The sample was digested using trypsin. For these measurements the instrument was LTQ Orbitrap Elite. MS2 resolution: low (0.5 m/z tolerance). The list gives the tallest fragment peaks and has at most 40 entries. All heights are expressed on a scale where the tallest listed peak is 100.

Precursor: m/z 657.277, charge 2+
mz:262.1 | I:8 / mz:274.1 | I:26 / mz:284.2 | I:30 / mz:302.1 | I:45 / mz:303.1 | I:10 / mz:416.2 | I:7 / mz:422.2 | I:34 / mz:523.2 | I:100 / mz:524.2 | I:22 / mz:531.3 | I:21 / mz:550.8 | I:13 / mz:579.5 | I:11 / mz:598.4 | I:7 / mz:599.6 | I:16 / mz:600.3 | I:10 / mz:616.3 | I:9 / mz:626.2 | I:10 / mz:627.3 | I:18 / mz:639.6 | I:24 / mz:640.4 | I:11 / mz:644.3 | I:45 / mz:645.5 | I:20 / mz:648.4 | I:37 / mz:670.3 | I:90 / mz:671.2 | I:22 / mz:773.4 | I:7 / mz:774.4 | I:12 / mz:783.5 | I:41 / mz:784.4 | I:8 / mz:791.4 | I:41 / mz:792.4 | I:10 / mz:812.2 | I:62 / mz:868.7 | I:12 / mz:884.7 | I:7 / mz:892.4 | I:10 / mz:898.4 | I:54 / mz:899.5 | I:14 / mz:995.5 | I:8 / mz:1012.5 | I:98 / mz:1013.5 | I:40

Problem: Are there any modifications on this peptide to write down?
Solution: Yes, it bears carbamidomethylation on C8.

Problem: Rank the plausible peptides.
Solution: DWNDLFTC[+57.0215]DK
Probability correct: 0.99

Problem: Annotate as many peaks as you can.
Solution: 523.2 y4 | 1012.5 y8 | 670.3 y5 | 898.4 y7 | 644.3 b5 | 302.1 b2 | 791.4 b6 | 783.5 y6 | 1013.5 y8 13C | 648.4 prec-H2O++ | 422.2 y3 | 284.2 b2-H2O | 274.1 a2 | 671.2 y5 13C | 524.2 y4 13C | 531.3 b4 | 645.5 b5 13C | 627.3 b5-NH3 | 899.5 y7 13C | 774.4 b6-NH3 | 892.4 b7 | 792.4 b6 13C | 616.3 a5 | 784.4 y6 13C | 262.1 y2 | 995.5 y8-NH3 | 773.4 b6-H2O | 416.2 b3